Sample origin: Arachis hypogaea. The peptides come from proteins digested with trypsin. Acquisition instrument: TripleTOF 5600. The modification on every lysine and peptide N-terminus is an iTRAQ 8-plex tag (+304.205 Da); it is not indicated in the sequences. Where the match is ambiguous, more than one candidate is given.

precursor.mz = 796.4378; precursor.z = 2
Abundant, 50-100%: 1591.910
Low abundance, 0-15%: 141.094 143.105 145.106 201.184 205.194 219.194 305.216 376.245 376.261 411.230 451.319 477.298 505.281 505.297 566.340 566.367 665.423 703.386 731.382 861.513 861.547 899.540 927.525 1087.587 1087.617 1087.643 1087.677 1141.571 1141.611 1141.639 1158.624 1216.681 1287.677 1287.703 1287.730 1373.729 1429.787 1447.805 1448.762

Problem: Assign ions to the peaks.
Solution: whole tag (305.22); b1 (376.25); y1 (451.32); a2 (477.30); b2 (505.30); y2 (566.34); y3 (665.42); b4 (731.38); y5 (861.55); b6 (927.53); y7 (1087.62); b8 (1141.61); y8 (1216.68)

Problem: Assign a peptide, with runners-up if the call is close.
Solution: AEPEPVVDK
Probability correct: 99%
Other contenders: none

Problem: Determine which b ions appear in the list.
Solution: b1, b2, b4, b6 and b8.